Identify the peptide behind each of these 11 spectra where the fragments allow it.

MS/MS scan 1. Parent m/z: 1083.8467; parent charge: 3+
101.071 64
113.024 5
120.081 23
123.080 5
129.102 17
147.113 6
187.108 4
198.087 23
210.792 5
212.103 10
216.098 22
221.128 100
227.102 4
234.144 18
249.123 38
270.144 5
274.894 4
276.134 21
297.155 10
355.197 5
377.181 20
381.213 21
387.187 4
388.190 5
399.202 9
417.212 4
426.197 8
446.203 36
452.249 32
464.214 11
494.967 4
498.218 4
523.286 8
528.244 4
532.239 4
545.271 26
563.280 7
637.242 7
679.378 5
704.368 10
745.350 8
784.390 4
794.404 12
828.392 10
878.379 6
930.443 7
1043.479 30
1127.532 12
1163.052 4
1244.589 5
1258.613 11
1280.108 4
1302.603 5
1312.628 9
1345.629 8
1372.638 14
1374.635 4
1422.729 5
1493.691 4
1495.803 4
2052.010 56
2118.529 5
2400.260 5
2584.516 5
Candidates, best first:
  TFQSVEAYASDPNPEKLDTINTSM[Oxidation]AAAFSK (probable, 90%)
Matched peaks: Imm-Q at 101.071 | Imm-F at 120.081 | y1-H2O at 129.102 | y1 at 147.113 | int(SV) at 187.108 | int(QS-H2O) at 198.087 | int(PN) at 212.103 | int(QS) at 216.098 | a2 at 221.128 | int(PE) at 227.102 | y2 at 234.144 | b2 at 249.123 | int(FQ) at 276.134 | int(PEK) at 355.197 | b3 at 377.181 | y3 at 381.213 | int(SVEA) at 387.187 | b4-H2O at 446.203 | y4 at 452.249 | b4 at 464.214 | y5 at 523.286 | b5-H2O at 545.271 | b5 at 563.280 | int(PNPEKL) at 679.378 | b7-H2O at 745.350 | y8 at 828.392 | b17-H2O++ at 930.443 | y10 at 1043.479 | y13 at 1372.638

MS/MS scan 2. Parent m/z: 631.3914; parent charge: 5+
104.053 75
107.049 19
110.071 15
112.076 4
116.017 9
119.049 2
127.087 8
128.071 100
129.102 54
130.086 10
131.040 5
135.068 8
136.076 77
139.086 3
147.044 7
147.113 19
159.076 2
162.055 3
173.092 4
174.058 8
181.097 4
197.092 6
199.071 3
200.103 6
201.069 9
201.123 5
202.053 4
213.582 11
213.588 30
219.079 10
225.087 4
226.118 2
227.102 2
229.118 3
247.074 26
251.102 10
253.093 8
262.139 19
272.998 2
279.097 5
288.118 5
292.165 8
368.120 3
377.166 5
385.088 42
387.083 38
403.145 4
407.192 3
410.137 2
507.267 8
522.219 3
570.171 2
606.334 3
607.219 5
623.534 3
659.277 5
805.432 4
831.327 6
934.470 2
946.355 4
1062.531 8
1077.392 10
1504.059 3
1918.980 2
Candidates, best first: no confident match

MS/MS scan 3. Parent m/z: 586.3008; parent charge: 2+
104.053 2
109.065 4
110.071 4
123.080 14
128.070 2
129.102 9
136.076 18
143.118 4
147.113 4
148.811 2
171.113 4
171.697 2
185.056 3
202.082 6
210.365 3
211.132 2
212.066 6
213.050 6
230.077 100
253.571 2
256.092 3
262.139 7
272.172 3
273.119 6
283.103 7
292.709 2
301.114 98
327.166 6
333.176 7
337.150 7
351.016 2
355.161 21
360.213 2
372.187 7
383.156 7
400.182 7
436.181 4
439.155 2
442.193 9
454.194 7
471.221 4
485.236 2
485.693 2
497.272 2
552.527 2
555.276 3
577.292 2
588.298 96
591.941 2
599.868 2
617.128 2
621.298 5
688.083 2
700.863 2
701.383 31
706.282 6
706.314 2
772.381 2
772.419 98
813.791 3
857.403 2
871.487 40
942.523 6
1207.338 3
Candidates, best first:
  DNAGLNTPLEK (unlikely, 15%)
  DNAGNLTPLEK (unlikely, 15%)
The peaks leave doubt about the order of one residue pair.
Matched peaks (first sequence): y1-H2O at 129.102 | int(GL-CO) at 143.118 | y1 at 147.113 | int(GL) at 171.113 | a2 at 202.082 | b2-H2O at 212.066 | b2-NH3 at 213.050 | b2 at 230.077 | a3 at 273.119 | b3-H2O at 283.103 | b3 at 301.114 | b5-NH3 at 454.194 | b5 at 471.221 | precursor-H2O++ at 577.292 | y6 at 701.383 | y8 at 871.487 | y9 at 942.523

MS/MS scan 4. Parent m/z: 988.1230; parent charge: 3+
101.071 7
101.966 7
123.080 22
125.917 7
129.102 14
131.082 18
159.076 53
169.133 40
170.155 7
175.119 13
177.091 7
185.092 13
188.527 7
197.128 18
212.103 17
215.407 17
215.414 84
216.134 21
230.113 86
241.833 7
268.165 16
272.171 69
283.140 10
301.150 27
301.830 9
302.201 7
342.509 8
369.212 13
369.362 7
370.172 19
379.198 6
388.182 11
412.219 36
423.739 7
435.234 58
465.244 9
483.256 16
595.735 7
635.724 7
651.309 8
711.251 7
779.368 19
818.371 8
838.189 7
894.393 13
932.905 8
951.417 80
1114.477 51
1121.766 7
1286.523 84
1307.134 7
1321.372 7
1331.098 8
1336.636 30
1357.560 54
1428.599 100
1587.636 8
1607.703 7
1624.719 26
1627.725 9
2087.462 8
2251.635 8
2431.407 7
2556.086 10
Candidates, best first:
  KYLLFC[Carbamidomethyl]M[Oxidation]ENSAEPEQSLAC[Carbamidomethyl]QC[Carbamidomethyl]LVR (unlikely, 35%)
Matched peaks: Imm-Q at 101.071 | y1 at 175.119 | y6-NH3 at 818.371

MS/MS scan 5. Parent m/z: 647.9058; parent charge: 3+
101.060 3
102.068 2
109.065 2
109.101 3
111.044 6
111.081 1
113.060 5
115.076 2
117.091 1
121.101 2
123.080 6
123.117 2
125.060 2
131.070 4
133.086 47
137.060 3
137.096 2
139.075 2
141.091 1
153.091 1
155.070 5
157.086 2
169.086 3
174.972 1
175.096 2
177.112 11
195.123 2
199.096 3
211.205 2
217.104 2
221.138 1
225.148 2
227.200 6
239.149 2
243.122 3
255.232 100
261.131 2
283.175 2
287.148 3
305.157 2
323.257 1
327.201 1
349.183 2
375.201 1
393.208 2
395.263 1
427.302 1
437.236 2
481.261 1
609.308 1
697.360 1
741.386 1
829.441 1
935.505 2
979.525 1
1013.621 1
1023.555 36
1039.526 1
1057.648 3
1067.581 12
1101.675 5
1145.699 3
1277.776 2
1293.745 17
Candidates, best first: no reliable match

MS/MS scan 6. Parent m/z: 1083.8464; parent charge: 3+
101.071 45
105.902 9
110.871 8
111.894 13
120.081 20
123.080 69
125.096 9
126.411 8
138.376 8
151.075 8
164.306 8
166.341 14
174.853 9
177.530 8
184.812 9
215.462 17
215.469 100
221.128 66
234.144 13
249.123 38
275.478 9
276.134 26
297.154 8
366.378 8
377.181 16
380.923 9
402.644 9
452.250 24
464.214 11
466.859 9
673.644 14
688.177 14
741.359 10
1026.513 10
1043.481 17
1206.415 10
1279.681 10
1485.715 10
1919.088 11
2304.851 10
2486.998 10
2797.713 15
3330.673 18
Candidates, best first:
  TFQSVEAYASDPNPEKLDTINTSM[Oxidation]AAAFSK (probable, 90%)
Matched peaks: Imm-Q at 101.071 | Imm-F at 120.081 | a2 at 221.128 | y2 at 234.144 | b2 at 249.123 | b3 at 377.181 | y4 at 452.250 | b4 at 464.214 | y7 at 741.359 | y10 at 1043.481 | y14 at 1485.715

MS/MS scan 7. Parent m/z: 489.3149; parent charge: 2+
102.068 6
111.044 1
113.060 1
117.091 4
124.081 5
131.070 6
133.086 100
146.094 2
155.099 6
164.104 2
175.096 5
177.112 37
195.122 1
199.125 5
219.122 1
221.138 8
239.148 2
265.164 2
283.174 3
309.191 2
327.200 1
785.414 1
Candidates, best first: none found

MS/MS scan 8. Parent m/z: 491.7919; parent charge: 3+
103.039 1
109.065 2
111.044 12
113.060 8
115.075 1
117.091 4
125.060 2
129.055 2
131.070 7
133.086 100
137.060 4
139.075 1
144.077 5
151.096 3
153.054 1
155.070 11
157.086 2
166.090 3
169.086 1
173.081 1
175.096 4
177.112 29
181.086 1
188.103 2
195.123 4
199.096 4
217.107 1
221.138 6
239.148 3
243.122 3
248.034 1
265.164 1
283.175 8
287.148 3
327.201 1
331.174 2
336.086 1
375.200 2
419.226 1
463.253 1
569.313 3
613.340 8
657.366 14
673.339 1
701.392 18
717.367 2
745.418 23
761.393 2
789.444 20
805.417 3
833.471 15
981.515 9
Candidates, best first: no reliable match

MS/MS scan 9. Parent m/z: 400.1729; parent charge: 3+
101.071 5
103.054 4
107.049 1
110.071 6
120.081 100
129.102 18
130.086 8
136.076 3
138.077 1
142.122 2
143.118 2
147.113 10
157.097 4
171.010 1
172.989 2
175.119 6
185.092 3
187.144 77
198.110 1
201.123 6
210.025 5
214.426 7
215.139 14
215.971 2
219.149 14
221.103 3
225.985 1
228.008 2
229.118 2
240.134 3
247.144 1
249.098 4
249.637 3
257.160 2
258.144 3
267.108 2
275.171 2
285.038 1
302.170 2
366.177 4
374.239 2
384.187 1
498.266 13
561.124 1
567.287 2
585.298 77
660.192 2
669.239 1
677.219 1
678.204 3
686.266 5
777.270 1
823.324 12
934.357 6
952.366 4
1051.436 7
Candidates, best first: no reliable match

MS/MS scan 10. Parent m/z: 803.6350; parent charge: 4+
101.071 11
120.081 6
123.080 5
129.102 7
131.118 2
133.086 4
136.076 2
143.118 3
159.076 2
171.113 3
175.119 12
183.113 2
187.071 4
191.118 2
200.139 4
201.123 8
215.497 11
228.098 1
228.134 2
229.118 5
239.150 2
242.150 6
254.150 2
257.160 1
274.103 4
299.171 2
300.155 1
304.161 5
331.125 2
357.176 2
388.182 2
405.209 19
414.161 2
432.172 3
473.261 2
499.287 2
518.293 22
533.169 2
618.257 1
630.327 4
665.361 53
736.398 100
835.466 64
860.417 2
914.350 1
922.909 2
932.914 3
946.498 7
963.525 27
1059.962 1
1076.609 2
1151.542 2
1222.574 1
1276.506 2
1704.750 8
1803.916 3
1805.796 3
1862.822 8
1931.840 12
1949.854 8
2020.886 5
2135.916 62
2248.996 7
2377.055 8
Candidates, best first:
  KQELMTEYQAHETDTGSADLQVAFLTER (confident, 99%)
Matched peaks: Imm-Q at 101.071 | b2-H2O++ at 120.081 | Imm-Y at 136.076 | int(VA-CO) at 143.118 | int(TG) at 159.076 | int(VA) at 171.113 | y1 at 175.119 | int(AD) at 187.071 | int(QV-CO) at 200.139 | int(DL-CO) at 201.123 | int(QV) at 228.134 | int(DL) at 229.118 | b2-H2O at 239.150 | int(LQ) at 242.150 | b2 at 257.160 | int(DTG) at 274.103 | int(QVA) at 299.171 | int(ADL) at 300.155 | y2 at 304.161 | int(GSAD) at 331.125 | int(DLQ) at 357.176 | y3-NH3 at 388.182 | y3 at 405.209 | y8-H2O++ at 473.261 | b4 at 499.287 | y4 at 518.293 | b5 at 630.327 | y5 at 665.361 | y6 at 736.398 | y7 at 835.466 | b7 at 860.417 | b16-H2O++ at 922.909 | y8-NH3 at 946.498 | y8 at 963.525 | y9 at 1076.609 | b9 at 1151.542 | b10 at 1222.574 | b14 at 1704.750 | b15 at 1805.796 | b16 at 1862.822 | b17-H2O at 1931.840 | b17 at 1949.854 | b18 at 2020.886 | b19 at 2135.916 | b20 at 2248.996 | b21 at 2377.055

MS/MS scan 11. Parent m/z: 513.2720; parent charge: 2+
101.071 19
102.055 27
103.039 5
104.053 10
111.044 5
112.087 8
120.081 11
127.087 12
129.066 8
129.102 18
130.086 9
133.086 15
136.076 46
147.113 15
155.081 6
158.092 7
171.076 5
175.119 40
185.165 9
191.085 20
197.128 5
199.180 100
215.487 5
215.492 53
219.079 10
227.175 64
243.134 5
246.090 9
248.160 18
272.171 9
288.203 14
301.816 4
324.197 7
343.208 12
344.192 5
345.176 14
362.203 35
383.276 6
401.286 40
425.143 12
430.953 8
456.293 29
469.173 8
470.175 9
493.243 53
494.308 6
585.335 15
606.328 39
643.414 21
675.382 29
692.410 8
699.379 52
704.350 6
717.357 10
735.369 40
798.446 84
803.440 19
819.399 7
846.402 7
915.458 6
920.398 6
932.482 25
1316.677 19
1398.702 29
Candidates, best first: not identified

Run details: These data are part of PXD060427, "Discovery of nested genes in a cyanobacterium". Sample organism: Synechocystis sp. PCC 6803. The study combined ribosome profiling and deep proteomics to identify nested genes in the cyanobacterium Synechocystis sp. PCC 6803. FLAG-tagged proteins, including nested-gene products and their host-gene products, with sfGFP-FLAG as control, were expressed from a rhamnose-inducible plasmid and subjected to anti-FLAG co-immunoprecipitation in triplicate. High-density culture, rhamnose induction 24 h, bead lysis, DDM solubilisation, anti-FLAG M2 co-IP, FLAG peptide elution; Lys-C/trypsin digestion, StageTip cleanup; EASY-nLC 1200 C18 36 min gradient, Q Exactive HF DDA top7 HCD. Protease used: trypsin. Acquisition was done on Q Exactive HF. Processing: isotope clusters collapsed and converted to charge 1; other peaks left as measured.